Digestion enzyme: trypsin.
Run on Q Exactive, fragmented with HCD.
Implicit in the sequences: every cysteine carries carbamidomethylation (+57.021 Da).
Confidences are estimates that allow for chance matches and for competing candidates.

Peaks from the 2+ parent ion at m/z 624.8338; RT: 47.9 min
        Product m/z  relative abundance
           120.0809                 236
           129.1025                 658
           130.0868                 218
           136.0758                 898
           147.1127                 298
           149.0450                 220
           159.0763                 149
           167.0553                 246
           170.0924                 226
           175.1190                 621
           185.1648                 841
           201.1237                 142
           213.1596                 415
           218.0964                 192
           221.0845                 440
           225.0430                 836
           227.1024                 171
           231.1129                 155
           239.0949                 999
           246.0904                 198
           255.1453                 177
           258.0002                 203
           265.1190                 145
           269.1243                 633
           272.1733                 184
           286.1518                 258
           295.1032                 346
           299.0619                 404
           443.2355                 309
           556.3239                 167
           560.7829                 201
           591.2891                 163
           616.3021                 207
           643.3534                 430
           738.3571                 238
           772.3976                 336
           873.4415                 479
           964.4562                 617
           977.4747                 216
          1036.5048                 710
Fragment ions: y1+ (175.1190) | y2+ (272.1733) | y4+ (443.2355) | y5+ (556.3239) | y6+ (643.3534) | y7+ (772.3976) | y8+ (873.4415) | y9+ (1036.5048) | b2+ (213.1596) | y2-NH3+ (255.1453) | a2+ (185.1648) | int GNP (269.1243) | imm Y (136.0758)
Proposed sequence: LVYTESIGNPR - 99%
Theoretical neutral mass: 1247.6510 Da
Precursor error: +1.6 ppm
Share of listed intensity explained: 43%
Bond coverage: 8 of 10
Neutral mass: 1247.653 Da